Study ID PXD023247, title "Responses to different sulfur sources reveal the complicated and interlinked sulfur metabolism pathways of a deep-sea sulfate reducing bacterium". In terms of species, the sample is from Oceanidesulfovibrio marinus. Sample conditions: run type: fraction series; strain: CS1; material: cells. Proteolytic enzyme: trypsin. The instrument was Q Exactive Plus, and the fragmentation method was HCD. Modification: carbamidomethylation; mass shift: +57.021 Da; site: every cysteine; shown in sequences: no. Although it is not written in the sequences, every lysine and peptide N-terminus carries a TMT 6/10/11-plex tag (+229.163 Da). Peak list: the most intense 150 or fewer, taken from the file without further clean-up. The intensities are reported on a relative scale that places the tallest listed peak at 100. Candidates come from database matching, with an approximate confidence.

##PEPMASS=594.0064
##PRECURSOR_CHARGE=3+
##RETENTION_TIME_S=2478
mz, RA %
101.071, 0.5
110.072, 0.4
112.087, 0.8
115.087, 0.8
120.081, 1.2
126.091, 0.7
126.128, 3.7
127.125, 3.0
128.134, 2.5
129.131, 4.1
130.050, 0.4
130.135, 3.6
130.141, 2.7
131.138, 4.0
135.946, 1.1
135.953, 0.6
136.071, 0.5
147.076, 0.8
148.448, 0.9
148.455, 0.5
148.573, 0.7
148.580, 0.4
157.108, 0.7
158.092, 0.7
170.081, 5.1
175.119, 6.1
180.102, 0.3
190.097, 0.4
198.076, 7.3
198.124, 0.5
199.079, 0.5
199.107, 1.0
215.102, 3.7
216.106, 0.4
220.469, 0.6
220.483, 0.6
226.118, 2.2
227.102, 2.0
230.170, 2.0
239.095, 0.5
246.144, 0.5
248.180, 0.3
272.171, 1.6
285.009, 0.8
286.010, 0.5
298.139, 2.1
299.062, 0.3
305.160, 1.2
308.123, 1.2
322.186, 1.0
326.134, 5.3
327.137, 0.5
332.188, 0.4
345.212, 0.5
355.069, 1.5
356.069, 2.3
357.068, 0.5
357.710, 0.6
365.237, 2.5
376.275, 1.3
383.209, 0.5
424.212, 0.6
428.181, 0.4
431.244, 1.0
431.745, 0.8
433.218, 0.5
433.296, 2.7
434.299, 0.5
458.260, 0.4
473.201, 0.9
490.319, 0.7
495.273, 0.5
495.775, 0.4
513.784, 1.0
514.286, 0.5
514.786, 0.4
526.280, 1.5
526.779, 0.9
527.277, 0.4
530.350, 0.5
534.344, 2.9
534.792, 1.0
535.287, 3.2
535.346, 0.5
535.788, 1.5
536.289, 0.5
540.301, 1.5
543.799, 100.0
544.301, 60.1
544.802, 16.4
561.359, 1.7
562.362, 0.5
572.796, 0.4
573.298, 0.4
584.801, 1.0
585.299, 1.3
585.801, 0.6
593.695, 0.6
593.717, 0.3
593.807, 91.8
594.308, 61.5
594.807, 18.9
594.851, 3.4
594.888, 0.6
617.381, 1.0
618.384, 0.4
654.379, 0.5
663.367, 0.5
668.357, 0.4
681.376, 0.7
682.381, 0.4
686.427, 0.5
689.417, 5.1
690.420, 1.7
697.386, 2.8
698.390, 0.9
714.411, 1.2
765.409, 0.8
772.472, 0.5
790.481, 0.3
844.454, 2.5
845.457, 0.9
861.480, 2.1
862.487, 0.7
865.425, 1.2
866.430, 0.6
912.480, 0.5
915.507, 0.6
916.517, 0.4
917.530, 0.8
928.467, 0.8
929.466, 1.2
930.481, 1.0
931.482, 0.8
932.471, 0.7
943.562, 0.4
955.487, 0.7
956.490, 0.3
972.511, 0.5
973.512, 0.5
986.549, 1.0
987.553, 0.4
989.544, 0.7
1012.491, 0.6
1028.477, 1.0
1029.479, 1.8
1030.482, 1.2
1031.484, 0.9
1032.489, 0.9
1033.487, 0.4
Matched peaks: y1+ at 376.275 | y2+ at 433.296 | y3+ at 534.344 | y4+ at 681.376 | b2+ at 490.319 | b3+ at 561.359 | b4+ at 689.417 | b6+ at 915.507 | b7+ at 986.549 | y4-CH4SO+ at 617.381 | y4-H2O+ at 663.367 | y4-H2O++ at 332.188 | immonium Q at 101.071 | immonium F at 120.081 | intact tag at 230.170 | reporter ion at 126.128 | reporter ion at 127.125 | reporter ion at 128.134 | reporter ion at 129.131 | reporter ion at 130.135 | reporter ion at 130.141 | reporter ion at 131.138 | y2+ iso1 at 434.299 | y3+ iso1 at 535.346 | b3+ iso1 at 562.362 | y4-CH4SO+ iso1 at 618.384 | y4+ iso1 at 682.381 | b4+ iso1 at 690.420 | b6+ iso1 at 916.517 | b7+ iso1 at 987.553
Rank 1: FLAQPEALM[+15.9949]TGK
Confidence in the match: 65%
Measured neutral mass: 1778.997 Da